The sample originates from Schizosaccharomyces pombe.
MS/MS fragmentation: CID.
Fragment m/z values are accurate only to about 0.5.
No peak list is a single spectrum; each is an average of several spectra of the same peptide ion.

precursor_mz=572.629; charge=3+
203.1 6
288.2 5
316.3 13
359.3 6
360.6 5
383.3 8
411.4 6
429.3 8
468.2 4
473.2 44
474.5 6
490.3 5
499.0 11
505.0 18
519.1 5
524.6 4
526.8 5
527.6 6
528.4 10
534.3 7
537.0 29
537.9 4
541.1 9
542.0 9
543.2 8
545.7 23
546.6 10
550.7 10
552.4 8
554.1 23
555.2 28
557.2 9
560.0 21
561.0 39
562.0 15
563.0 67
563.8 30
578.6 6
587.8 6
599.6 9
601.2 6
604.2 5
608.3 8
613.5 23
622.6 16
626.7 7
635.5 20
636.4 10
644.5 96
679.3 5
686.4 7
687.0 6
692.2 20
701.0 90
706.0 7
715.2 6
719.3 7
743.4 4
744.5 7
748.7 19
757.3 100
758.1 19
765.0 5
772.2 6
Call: SDLLNTHTDFVNAIR, confident, 99%
Modified residues: none | Formula: C74H118N22O25 | Calculated mass: 1714.8638 Da | Cleavages seen: 7 of 14 | Protein: Importin beta-like protein kap111 (kap111, Q09796) | Location: 877-891 | Residues whose order the peaks leave open: S1-D2, N5-T6, H7-V11, I14-R15
Peak assignments: y13^2 757.3; b6 or y11^2 644.5; y12^2 701.0; y4 473.2; y9^2 537.0; b11-H2O^2 613.5; y13-H2O^2 748.7; b11^2 622.6; b3 316.3; b4 429.3; y3 359.3; b4-H2O 411.4; b2 203.1; b13^2 715.2